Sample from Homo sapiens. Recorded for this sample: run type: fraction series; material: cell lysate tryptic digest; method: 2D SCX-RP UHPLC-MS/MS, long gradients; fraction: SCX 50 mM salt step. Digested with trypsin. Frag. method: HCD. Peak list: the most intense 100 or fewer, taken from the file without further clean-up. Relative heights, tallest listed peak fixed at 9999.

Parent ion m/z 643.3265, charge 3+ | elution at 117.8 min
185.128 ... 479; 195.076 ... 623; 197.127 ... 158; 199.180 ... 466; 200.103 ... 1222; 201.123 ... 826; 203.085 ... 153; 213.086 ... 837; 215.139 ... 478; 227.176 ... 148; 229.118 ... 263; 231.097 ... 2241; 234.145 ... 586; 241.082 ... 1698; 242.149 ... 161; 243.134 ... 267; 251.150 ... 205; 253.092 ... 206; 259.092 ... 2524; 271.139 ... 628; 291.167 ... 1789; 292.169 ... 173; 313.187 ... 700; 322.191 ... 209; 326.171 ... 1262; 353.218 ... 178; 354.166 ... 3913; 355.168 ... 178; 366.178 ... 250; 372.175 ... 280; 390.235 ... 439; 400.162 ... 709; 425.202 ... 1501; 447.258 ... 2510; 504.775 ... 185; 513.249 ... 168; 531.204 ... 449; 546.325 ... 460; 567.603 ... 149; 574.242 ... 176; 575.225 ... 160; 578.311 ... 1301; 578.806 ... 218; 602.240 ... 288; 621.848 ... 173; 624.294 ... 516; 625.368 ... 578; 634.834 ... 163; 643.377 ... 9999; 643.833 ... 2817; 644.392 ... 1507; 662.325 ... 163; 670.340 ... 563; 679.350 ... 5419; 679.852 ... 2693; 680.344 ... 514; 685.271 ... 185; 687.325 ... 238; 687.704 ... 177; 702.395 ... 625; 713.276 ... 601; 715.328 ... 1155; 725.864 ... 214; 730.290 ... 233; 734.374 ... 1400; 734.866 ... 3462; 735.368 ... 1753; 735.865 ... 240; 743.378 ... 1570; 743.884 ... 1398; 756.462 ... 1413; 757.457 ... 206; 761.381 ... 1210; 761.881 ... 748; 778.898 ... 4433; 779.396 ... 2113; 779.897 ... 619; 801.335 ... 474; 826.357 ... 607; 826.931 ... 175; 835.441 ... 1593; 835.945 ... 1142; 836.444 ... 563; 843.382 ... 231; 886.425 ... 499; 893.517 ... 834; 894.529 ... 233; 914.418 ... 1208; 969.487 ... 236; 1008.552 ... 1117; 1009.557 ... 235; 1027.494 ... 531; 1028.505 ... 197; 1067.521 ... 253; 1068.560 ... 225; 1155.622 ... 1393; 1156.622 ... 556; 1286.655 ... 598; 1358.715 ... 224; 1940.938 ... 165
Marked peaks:
* 679.350 = y13++
* 778.898 = y15++
* 354.166 = b3-H2O
* 734.866 = y14-NH3++
* 679.852 = y13++ 13C
* 259.092 = b2
* 447.258 = y5
* 231.097 = a2
* 779.396 = y15++ 13C
* 291.167 = y3
* 735.368 = y14-NH3++ 13C
* 241.082 = b2-H2O
* 835.441 = y16++
* 743.378 = y14++
* 425.202 = b4-H2O
* 756.462 = y8
* 734.374 = y14-H2O++
* 743.884 = y14++ 13C
* 1155.622 = y11
* 578.311 = y11++
* 200.103 = internal AQ
* 835.945 = y16++ 13C
* 1008.552 = y10
* 893.517 = y9
* 400.162 = internal FDH
* 313.187 = y7-H2O++
* 271.139 = internal AQA
* 779.897 = y15++ 13C2
* 1286.655 = y12
* 234.145 = y2
* 625.368 = y7-H2O
* 670.340 = y13-H2O++
* 836.444 = y16++ 13C2
* 1156.622 = y11 13C
* 624.294 = b6-H2O
* 185.128 = internal LA
* 215.139 = internal Q[+0.9840]L-CO
* 546.325 = y6
* 531.204 = internal MFDH
* 390.235 = y4
* 372.175 = b3
* 243.134 = internal Q[+0.9840]L
* 366.178 = internal DHI
* 735.865 = y14-NH3++ 13C2
* 1009.557 = y10 13C
* 894.529 = y9 13C
* 322.191 = y7++
* 253.092 = internal DH
* 251.150 = internal HI
* 504.775 = y10++
* 353.218 = internal PVGV
* 355.168 = b3-H2O 13C
* 826.931 = y16-NH3++
* 292.169 = y3 13C
* 513.249 = internal FDHI
* 197.127 = internal PV
* 203.085 = internal AM
Top hit: EQ[+0.9840]LAQAMFDHIPVGVGSK
ID confidence: confident, 99%
Mods: deamidation on Q2
Formula: C85H134N22O27S
Monoisotopic mass: 1926.9509 Da
Intensity explained: 67%
Order not fixed by the main ion series: E1-Q2, S17-K18